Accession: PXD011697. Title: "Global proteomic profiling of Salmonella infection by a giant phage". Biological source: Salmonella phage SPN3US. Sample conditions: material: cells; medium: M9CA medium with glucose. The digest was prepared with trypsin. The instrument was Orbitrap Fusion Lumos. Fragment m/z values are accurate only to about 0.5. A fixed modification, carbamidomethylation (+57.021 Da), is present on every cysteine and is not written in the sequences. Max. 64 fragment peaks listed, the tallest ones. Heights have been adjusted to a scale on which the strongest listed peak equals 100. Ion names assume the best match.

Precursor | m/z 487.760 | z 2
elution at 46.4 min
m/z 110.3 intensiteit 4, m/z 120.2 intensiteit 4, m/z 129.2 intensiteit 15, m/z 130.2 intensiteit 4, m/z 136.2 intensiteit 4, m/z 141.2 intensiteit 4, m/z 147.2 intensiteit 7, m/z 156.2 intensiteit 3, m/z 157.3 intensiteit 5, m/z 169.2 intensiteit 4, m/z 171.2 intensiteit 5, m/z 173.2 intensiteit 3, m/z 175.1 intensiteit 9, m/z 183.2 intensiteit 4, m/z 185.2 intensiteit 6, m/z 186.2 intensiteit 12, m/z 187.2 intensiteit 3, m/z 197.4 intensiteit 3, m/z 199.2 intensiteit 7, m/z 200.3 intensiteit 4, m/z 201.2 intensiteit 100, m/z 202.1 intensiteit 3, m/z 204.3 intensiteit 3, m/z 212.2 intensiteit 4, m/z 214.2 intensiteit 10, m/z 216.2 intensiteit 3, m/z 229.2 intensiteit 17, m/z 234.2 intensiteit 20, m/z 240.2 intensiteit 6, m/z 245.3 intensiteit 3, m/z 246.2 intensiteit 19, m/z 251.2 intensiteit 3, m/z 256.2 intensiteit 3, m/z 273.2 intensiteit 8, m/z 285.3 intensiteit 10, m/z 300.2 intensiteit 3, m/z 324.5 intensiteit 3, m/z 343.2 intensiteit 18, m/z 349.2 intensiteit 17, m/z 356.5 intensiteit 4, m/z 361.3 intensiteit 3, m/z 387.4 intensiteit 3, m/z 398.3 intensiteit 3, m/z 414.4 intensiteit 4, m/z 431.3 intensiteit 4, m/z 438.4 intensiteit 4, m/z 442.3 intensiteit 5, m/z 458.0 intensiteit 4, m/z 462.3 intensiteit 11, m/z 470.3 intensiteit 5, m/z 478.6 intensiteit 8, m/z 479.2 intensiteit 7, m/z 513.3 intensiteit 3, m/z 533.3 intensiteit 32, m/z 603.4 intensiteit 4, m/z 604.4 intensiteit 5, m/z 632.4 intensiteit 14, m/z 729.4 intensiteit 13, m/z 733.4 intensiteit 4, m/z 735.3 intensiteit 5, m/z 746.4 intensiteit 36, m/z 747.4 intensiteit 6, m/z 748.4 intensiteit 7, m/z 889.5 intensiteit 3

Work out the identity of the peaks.
* 129.2 = y1-H2O
* 147.2 = y1
* 201.2 = a2
* 216.2 = y2-H2O
* 229.2 = b2
* 234.2 = y2
* 343.2 = b3
* 349.2 = y3
* 442.3 = b4
* 462.3 = y4
* 478.6 = precursor-H2O(2+)
* 513.3 = b5
* 533.3 = y5
* 632.4 = y6
* 729.4 = y7-NH3
* 746.4 = y7
* 747.4 = y7+i

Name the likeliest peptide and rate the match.
DINVAIDSK (confidence 99%)